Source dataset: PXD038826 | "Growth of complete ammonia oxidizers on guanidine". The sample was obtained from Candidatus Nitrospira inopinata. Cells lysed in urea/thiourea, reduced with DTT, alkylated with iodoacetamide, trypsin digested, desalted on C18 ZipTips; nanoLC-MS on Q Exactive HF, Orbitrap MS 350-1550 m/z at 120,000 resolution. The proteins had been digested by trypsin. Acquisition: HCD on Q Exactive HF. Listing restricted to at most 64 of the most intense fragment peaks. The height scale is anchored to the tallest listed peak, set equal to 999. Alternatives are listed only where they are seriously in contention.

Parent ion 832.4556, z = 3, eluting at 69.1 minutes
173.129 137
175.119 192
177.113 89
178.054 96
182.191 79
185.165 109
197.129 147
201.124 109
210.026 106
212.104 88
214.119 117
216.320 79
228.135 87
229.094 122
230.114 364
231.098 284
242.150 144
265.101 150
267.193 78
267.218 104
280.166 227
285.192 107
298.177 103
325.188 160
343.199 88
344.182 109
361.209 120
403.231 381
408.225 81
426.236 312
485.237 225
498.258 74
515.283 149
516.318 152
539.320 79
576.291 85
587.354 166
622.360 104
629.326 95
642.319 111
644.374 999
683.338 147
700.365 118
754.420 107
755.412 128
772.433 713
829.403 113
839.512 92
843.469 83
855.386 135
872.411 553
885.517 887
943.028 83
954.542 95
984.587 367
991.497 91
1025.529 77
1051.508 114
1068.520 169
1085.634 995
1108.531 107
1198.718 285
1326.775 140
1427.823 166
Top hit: TELK(+43.01)NAGDPVTQITVLQGAIRDL, 0.90
Modifications: carbamylation on K4
Theoretical neutral mass: 2494.3391 Da
Matched intensity: 78%
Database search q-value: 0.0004
Species: Candidatus Nitrospira
Assigned peaks: internal-VT-CO (173.129), internal-PV (197.129), internal-VT (201.124), internal-TQ-H2O (212.104), internal-TQ (230.114), b2 (231.098), internal-QI (242.150), internal-PVT-H2O (280.166), internal-LK(+43.01) (285.192), internal-PVT (298.177), internal-TQI-H2O (325.188), internal-TQI (343.199), b3 (344.182), y3 (403.231), internal-PVTQ (426.236), b9++ (485.237), b4-NH3 (498.258), b4 (515.283), y4 (516.318), internal-PVTQI (539.320), b11-H2O++ (576.291), y5 (587.354), b5 (629.326), y6 (644.374), b6-NH3 (683.338), b6 (700.365), y7-H2O (754.420), y7-NH3 (755.412), y7 (772.433), b8-NH3 (855.386), b8 (872.411), y8 (885.517), y9 (984.587), b10-NH3 (1051.508), y10 (1085.634), y11 (1198.718), y12 (1326.775), y13 (1427.823)